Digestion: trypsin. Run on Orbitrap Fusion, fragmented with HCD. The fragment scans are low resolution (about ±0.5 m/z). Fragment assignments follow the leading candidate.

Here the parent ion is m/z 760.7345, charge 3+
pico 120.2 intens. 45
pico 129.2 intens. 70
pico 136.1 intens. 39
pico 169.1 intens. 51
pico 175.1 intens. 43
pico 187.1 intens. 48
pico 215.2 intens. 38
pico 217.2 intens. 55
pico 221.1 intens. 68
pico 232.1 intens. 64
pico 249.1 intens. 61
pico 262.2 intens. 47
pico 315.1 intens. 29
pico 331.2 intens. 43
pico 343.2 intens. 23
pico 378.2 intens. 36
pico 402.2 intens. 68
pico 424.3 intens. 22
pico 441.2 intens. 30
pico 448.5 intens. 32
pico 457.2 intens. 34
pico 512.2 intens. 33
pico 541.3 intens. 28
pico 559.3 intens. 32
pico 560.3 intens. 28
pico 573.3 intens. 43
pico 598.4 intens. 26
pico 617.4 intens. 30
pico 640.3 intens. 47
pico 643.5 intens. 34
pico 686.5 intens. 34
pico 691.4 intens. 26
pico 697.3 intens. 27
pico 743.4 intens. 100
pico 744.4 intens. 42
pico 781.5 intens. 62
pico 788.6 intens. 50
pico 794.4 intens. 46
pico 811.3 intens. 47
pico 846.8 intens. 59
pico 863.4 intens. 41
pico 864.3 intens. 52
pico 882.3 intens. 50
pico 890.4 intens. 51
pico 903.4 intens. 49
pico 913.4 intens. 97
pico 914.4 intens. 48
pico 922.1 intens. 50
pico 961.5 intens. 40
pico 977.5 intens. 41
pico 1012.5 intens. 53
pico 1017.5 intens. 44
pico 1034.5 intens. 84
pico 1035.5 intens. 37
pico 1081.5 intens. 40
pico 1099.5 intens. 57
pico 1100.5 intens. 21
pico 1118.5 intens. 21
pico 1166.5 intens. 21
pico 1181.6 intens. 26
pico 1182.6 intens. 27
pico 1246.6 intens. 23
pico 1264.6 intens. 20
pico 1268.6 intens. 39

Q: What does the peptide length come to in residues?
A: Residues: 22.

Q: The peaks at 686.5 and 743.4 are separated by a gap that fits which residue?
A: Between the peaks lies a gap of 56.9, matching glycine (G), for which the residue mass is 57.0.

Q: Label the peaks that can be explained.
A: 175.1 [y1 +R] | 232.1 [y2 +G] | 331.2 [y3 +V] | 402.2 [y4 +A] | 573.3 [y5 +K[Carbamyl]] | 686.5 [y6 +L] | 743.4 [y7 +G] | 890.4 [y8 +F] | 977.5 [y9 +S] | 1034.5 [y10 +G] | 1181.6 [y11 +F] | 1268.6 [y12 +S] | 136.1 [b2++ +NR] | 441.2 [b4 +GL] | 221.1 [b4++] | 512.2 [b5 +A] | 640.3 [b6 +Q] | 697.3 [b7 +G] | 913.4 [b9 +TD] | 1012.5 [b10 +V] | 1099.5 [b11 +S] | 1246.6 [b12 +F] | 541.3 [b11-H2O++] | 120.2 [F immonium] | 744.4 [y7 iso1] | 914.4 [b9 iso1] | 1035.5 [y10 iso1] | 1100.5 [b11 iso1]

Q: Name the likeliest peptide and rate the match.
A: NRGLAQGTDVSFGSFGLK[Carbamyl]AVGR
How sure: 90%